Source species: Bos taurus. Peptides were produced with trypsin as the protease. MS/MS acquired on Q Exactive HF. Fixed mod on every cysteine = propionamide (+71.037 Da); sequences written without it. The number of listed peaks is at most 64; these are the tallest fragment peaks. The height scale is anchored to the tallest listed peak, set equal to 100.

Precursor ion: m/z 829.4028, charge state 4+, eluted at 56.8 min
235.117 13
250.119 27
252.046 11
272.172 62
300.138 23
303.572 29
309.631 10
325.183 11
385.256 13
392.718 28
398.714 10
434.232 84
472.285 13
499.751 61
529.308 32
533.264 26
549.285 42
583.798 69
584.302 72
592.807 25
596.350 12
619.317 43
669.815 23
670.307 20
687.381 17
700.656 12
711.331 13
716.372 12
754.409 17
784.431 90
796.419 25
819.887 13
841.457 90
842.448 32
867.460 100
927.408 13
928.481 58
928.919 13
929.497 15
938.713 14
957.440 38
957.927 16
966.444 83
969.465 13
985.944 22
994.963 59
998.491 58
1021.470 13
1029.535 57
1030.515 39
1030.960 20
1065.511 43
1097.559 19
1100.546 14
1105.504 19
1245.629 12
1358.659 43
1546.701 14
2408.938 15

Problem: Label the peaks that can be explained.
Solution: {"272.172": "y2 +PR", "385.256": "y3 +L", "472.285": "y4 +S", "529.308": "y5 +G", "687.381": "y7 +GT", "784.431": "y8 +P", "392.718": "y8++", "841.457": "y9 +G", "928.481": "y10 +S", "1029.535": "y11 +T", "1358.659": "y16", "1546.701": "y18 +GM", "966.444": "y23++", "994.963": "y24++ +G", "596.350": "b6", "796.419": "b8 +EA", "398.714": "b8++", "867.460": "b9 +A", "434.232": "b9++", "998.491": "b10 +M", "499.751": "b10++", "1097.559": "b11 +V", "549.285": "b11++", "592.807": "b12++ +S", "957.440": "y23-H2O++", "957.927": "y23-NH3++", "985.944": "y24-H2O++", "1021.470": "y25-H2O++", "583.798": "b12-H2O++", "619.317": "b13-H2O++", "584.302": "b12-H2O++ isotope"}

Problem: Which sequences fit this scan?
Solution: (ac)-AASKPVEAAMVSAAGPGSGSGMGGGSATSGPGTGSLPR
Assignment confidence: 98%

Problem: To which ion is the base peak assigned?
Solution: Identity of m/z 867.460: b9 - the first 9 residues (AASKPVEAA), charge 1+.